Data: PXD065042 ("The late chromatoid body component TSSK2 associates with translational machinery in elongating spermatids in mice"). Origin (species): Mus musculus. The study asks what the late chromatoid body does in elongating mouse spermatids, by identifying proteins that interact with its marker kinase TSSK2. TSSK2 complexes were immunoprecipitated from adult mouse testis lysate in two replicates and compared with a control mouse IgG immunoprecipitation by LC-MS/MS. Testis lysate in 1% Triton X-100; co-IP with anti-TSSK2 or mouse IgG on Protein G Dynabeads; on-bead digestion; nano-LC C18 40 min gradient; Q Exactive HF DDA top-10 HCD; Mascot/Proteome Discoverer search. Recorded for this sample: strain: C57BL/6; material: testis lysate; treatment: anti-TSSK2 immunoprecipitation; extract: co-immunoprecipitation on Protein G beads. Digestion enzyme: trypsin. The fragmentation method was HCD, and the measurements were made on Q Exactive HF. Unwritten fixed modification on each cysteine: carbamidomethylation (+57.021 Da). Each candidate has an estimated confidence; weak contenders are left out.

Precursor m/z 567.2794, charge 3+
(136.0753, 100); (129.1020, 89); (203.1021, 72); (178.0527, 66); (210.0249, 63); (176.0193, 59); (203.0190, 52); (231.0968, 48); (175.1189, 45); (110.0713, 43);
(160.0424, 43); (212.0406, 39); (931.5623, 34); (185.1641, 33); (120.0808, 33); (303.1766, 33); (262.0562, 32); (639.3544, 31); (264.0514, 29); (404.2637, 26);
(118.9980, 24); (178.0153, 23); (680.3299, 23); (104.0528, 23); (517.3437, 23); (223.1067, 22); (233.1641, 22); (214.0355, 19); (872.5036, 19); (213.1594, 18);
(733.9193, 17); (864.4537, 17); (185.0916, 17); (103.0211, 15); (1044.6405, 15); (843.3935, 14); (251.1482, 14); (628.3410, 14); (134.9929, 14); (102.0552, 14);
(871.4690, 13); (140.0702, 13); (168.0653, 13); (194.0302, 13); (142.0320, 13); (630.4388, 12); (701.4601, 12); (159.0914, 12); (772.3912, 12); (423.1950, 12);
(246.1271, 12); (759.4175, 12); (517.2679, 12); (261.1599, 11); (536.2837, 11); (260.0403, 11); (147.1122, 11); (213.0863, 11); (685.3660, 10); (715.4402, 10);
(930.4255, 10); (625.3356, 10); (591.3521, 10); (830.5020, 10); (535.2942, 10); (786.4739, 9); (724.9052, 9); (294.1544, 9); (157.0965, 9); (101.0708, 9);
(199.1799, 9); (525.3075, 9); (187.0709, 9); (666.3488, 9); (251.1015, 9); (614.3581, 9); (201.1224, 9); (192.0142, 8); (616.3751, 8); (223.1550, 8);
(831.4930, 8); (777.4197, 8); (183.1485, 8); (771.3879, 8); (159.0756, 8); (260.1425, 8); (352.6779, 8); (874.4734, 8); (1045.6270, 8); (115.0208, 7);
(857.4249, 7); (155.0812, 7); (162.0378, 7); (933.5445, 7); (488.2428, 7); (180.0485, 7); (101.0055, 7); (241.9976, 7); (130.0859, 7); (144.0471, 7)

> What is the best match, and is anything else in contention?
RLPSANMSYYVDQR (0.99)

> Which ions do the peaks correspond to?
imm. Q at 101.0708; imm. M at 104.0528; imm. Y at 136.0753; y1 at 175.1189; y2 at 303.1766; y4 at 517.2679; b5 at 525.3075; b6 at 639.3544; y5 at 680.3299; y6 at 843.3935; b8 at 857.4249; y7 at 930.4255
Probable co-eluting peptide: TEEGVHITEALITKR/3 at m/z 566.31, with b2 at 231.0968; y4 at 517.3437; y6 at 701.4601; y7 at 830.5020; y9 at 1044.6405